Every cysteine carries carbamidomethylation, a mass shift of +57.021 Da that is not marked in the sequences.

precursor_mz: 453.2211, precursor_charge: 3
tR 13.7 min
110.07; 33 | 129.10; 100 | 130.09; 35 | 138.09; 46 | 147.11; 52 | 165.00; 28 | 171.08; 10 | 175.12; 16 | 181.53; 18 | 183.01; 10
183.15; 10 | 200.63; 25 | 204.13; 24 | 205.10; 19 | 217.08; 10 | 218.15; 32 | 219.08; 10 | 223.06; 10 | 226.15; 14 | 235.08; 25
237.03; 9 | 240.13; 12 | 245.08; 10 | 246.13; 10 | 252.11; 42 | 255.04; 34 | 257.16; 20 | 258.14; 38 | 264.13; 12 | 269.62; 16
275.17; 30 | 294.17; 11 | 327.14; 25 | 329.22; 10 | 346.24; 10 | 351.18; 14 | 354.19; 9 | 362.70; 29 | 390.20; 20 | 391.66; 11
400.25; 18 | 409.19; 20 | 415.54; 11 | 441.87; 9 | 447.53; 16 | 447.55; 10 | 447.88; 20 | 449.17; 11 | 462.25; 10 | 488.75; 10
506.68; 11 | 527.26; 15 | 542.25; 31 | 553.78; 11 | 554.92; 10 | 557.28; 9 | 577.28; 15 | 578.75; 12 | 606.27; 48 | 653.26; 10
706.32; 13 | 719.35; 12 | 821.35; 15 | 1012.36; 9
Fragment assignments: 147.11 y1; 275.17 y2; 138.09 y2(2+); 390.20 y3; 606.27 y5; 719.35 y6; 553.78 y9(2+); 252.11 b2; 351.18 b3; 542.25 b9(2+); 129.10 y1-H2O; 130.09 y1-NH3; 257.16 y2-H2O; 258.14 y2-NH3; 235.08 b2-NH3; 110.07 imm(H)
Potential peptides:
1) NHVKCISEDQK: 99%
PTMs: only the fixed ones
Molecular formula: C55H92N18O20S
Calculated monoisotopic mass: 1356.6456 Da
Share of listed intensity explained: 44%
Bonds covered: 7 of 10

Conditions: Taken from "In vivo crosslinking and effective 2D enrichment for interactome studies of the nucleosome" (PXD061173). Material from Homo sapiens was analysed. The sample: strain: K562; material: whole cells; treatment: in vivo crosslinking with DSBSO; dose: 2 mM DSBSO; extract: DBCO bead affinity enrichment of crosslinked peptides, size exclusion fractionation; fraction: SEC fraction 9. Protease: trypsin. Mass spectrometer Orbitrap Eclipse, fragmentation HCD.